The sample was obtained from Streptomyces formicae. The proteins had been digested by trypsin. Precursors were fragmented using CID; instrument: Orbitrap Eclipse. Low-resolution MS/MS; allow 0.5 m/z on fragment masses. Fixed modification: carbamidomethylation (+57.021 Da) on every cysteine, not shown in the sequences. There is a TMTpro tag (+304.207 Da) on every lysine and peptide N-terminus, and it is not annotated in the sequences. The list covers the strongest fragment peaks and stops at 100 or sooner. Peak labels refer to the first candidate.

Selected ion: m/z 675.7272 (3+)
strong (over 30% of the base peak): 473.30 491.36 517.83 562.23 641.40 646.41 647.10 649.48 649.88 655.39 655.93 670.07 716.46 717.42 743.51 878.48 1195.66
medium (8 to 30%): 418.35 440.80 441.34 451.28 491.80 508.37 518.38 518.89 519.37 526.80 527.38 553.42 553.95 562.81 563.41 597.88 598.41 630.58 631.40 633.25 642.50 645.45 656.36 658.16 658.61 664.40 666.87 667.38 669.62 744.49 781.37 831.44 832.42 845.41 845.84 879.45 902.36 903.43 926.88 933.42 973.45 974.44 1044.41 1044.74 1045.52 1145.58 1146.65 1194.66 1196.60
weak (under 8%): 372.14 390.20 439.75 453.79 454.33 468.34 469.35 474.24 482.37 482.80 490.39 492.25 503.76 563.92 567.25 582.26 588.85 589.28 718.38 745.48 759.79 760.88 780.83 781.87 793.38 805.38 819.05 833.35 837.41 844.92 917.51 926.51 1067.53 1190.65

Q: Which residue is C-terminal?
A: Arginine (R).

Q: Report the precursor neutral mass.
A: Taking the proton mass 1.00728 off the m/z and then multiplying by 3 gives 2024.160 Da.

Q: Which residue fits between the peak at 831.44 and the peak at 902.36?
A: The step is 70.92; alanine (A) has residue mass 71.04 and matches it.

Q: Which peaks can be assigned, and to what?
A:
- 490.39: y4
- 716.46: y6
- 831.44: y7
- 902.36: y8
- 973.45: y9
- 1044.41: y10
- 1145.58: y11
- 630.58: b3
- 743.51: b4
- 440.80: b5^2
- 491.36: b6^2
- 526.80: b7^2
- 562.23: b8^2
- 1194.66: b9
- 597.88: b9^2
- 655.39: b10^2
- 819.05: b13^2
- 646.41: b10-H2O^2
- 670.07: precursor-H2O^3
- 717.42: y6 isotope
- 744.49: b4 isotope
- 1146.65: y11 isotope

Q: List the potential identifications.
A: VLLLHTAAADPETLTR
Reliability: confident, 99%

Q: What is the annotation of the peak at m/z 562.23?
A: Ion b8^2 is the peak at m/z 562.23: the first 8 residues (VLLLHTAA), charge 2+.

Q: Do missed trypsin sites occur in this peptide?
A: Zero.

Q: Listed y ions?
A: y4, y6, y7, y8, y9, y10 and y11.

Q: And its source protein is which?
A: Sugar phosphate isomerase/epimerase (KY5_6936, A0A291QKF3), residues 77 to 92.